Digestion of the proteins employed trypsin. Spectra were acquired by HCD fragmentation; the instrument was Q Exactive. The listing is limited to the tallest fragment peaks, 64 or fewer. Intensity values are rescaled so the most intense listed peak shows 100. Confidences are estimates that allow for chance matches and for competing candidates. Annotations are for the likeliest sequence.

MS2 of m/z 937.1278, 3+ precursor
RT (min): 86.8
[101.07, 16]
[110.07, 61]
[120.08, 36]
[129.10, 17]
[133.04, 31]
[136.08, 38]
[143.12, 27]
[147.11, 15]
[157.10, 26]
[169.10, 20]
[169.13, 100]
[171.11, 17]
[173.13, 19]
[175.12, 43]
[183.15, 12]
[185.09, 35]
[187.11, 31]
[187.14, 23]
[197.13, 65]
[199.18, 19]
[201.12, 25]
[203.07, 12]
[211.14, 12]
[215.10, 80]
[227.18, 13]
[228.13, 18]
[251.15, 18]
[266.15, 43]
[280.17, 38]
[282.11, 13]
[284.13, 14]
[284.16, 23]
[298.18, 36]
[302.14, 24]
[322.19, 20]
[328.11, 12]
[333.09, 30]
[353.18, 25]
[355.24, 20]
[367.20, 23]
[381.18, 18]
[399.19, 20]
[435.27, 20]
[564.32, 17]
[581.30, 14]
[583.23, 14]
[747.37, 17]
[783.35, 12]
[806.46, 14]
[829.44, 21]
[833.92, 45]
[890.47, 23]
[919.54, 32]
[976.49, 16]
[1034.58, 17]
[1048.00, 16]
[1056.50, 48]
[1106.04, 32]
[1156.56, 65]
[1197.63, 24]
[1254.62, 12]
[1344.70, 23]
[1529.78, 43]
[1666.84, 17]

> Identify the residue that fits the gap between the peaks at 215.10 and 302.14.
gap=87.04; residue=serine (S); residue mass=87.03

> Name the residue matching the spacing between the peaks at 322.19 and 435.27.
Peak-to-peak difference 113.08; matches leucine or isoleucine (L/I), residue mass 113.08.

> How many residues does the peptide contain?
The peptide is 23 residues long.

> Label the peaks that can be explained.
y1 +R 175.12; y2 +F 322.19; y3 +L 435.27; y4 +E 564.32; y5 +K(+114.04) 806.46; y6 +L 919.54; y8 +YD 1197.63; y9 +F 1344.70; y11 +GQ 1529.78; y12 +H 1666.84; y12(2+) 833.92; y13(2+) +I 890.47; y15(2+) +GD 976.49; y16(2+) +C(+57.02) 1056.50; y17(2+) +V 1106.04; y18(2+) +T 1156.56; y20(2+) +PV 1254.62; b2 +VD 215.10; b3 +S 302.14; b4 +P 399.19; y16-17(2+) 1048.00; b3-18 284.13; b4-18 381.18; b6-18 581.30; a2 187.11; int SP-28 157.10; int PV-28 169.13; int VT-28 173.13; int SP 185.09; int PV 197.13; int VT 201.12; int DS 203.07; int IH 251.15; int SPV-18 266.15; int PVT-18 280.17; int SPV 284.16; int PVT 298.18; int C(+57.02)GD 333.09; immonium Q 101.07; immonium H 110.07; immonium F 120.08; immonium C(cam) 133.04; immonium Y 136.08

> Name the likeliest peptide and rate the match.
VDSPVTVC(+57.02)GDIHGQFYDLK(+114.04)ELFR
Conf.: 0.99

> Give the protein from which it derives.
Serine/threonine-protein phosphatase 4 catalytic subunit (PPP4C, P60510), residues 45 to 67.

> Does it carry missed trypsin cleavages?
None were missed.

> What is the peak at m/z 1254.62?
Ion y20(2+) is the peak at m/z 1254.62: the last 20 residues (PVTVCGDIHGQFYDLKELFR), charge 2+.

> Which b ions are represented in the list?
b2, b3 and b4.